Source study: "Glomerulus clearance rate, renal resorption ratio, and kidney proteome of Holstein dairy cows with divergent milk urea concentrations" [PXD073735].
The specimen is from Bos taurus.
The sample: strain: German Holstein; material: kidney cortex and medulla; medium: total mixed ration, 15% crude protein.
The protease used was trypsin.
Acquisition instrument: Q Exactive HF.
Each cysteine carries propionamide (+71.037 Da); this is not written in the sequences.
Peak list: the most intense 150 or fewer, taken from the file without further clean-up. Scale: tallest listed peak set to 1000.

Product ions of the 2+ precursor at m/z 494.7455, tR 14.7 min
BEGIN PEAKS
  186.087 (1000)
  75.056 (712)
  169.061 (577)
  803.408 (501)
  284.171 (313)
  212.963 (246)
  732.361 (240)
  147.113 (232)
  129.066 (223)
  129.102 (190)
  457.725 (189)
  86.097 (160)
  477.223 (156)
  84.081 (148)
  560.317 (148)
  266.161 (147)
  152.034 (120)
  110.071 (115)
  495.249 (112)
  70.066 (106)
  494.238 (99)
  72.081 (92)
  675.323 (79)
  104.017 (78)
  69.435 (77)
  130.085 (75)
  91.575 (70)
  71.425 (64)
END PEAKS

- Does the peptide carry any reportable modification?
  No modification to report.

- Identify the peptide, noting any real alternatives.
  * GQAGDLYHK, probability 99%

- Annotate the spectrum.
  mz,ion
147.11,y1 +K
284.17,y2 +H
560.32,y4 +LY
732.36,y6 +GD
803.41,y7 +A
186.09,b2 +GQ
129.10,y1-H2O
130.09,y1-NH3
266.16,y2-H2O
457.73,y8-NH3++
169.06,b2-NH3
129.07,internal AG
84.08,K-NH3 immonium
86.10,L/I immonium
110.07,H immonium

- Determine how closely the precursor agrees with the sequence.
  Error -1.0 ppm vs. calculated m/z 494.7460.

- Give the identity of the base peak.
  mz=186.087; ion=b2; description=the first 2 residues (GQ), charge 1+